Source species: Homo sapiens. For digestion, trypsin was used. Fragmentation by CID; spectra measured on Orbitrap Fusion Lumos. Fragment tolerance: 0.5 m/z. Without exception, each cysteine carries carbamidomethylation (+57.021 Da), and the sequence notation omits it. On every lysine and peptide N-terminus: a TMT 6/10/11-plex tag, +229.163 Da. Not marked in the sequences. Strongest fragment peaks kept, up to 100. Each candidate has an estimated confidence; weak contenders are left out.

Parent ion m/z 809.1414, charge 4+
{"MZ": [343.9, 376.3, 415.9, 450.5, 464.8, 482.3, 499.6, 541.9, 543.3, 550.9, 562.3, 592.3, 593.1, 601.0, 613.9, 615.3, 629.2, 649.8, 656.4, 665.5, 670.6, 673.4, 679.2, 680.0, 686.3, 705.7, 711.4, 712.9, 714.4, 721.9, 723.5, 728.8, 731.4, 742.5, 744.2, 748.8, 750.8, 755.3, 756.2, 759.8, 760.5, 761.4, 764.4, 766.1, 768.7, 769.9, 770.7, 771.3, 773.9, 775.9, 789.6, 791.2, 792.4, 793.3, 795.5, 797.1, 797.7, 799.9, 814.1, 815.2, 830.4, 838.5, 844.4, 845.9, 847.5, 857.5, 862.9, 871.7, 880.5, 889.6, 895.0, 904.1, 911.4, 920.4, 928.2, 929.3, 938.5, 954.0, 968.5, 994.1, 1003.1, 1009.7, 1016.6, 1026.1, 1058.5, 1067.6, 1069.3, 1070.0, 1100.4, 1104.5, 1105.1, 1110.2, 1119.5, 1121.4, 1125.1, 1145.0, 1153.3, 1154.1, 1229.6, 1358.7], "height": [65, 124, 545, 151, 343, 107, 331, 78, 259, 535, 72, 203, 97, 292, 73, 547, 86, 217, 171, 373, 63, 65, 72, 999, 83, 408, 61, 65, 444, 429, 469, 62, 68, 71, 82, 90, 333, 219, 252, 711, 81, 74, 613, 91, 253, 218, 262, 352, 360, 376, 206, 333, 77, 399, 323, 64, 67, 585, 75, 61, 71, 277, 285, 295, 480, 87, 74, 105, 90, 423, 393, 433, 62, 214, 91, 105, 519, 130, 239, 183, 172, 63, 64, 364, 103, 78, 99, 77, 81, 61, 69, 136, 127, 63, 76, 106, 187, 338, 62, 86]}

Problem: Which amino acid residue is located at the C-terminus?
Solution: Residue: lysine (K).

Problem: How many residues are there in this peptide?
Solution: 22 amino acid residues.

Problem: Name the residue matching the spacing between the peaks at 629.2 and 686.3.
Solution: Peak-to-peak difference 57.1; matches glycine (G), residue mass 57.0.

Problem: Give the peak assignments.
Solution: 376.3 [y1], 830.4 [y3], 415.9 [y3²⁺], 592.3 [y6²⁺], 895.0 [y11²⁺], 938.5 [y12²⁺], 1003.1 [y13²⁺], 1067.6 [y14²⁺], 1125.1 [y15²⁺], 482.3 [b2], 629.2 [b3], 686.3 [b4], 343.9 [b4²⁺], 464.8 [b6²⁺], 1100.4 [b8], 550.9 [b8²⁺], 1229.6 [b9], 615.3 [b9²⁺], 1358.7 [b10], 680.0 [b10²⁺], 723.5 [b11²⁺], 773.9 [b12²⁺], 847.5 [b13²⁺], 904.1 [b14²⁺], 968.5 [b15²⁺], 1026.1 [b16²⁺], 1069.3 [b17²⁺], 450.5 [y4-H3PO4²⁺], 889.6 [y12-H3PO4²⁺], 838.5 [b13-H2O²⁺], 1110.2 [b18-H2O²⁺], 714.4 [y8²⁺ or b11-H2O²⁺]

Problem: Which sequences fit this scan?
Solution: DHFGLEGDEESTM[Oxidation]LEDSVS[Phospho]PKK
Reliability: highly likely, 95%